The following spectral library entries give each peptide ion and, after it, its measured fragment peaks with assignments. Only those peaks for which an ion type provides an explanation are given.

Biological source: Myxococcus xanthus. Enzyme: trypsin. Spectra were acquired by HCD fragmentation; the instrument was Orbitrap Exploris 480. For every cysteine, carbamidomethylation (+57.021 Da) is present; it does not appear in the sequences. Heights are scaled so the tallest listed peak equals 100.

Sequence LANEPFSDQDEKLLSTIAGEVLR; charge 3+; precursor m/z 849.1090
299.171 12 b3
400.218 6 a4
411.187 5 b4-NH3
428.214 15 b4
447.186 4 int PFSD
573.335 17 y5
644.373 23 y6
714.930 5 y13++
757.470 9 y7
836.467 3 y15++
858.509 10 y8
937.507 9 y17++
942.953 3 b17-NH3++
945.537 25 y9
1011.037 7 y18++
1011.544 10 y18++ iso1
1051.062 7 y19-NH3++
1058.625 14 y10
1059.565 100 y19++
1115.077 8 y20-H2O++
1171.698 10 y11
1181.103 15 y21++
1216.629 7 y22++
Probability correct: 99%

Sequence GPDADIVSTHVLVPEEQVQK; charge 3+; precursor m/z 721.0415
270.109 43 b3
313.151 12 a4
341.145 14 b4
374.239 7 y3
429.223 25 y7++
438.163 8 b5-H2O
456.171 14 b5
484.202 9 int PEEQ
497.234 19 b10++
546.771 15 b11++
583.274 10 int PEEQV
603.316 7 b12++
631.339 7 y5
653.355 8 y11++
760.381 7 y6
796.935 13 y14++
853.477 12 y15++
857.435 100 y7
910.990 18 y16++
946.509 12 y17++
956.504 23 y8
993.460 8 b10
1004.023 20 y18++
1069.589 29 y9
1092.538 7 b11
1168.664 10 y10
1205.617 8 b12
1304.681 7 b13
1305.698 10 y11
Probability correct: 99%

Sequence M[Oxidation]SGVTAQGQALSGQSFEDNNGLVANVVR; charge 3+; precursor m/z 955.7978
273.120 12 int SGQ
274.187 31 y2
292.096 11 b3
363.169 23 a4
373.256 18 y3
391.165 24 b4
487.299 39 y4
492.212 13 b5
545.238 9 b6-H2O
558.336 100 y5
563.250 15 b6
657.405 77 y6
673.301 9 b7-H2O
691.309 20 b7
770.496 16 y7
827.511 49 y8
876.391 18 b9
941.556 21 y9
947.425 31 b10
1042.502 8 b11-H2O
1055.597 18 y10
1060.509 27 b11
1147.541 11 b12
1153.597 9 y11-NH3
1170.623 33 y11
1282.644 12 y12-NH3
1299.666 33 y12
1332.622 10 b14
1446.733 18 y13
1516.738 8 y14-NH3
1533.761 22 y14
1805.886 9 y17
Probability correct: 99%

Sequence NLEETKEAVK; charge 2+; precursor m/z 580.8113
357.179 13 b3
446.264 13 y4
458.240 10 y8-H2O++
467.249 23 y8++
523.788 32 y9++
572.303 47 prec-NH3++
675.406 22 y6
804.449 43 y7
915.471 26 y8-H2O
933.489 100 y8
Probability correct: 99%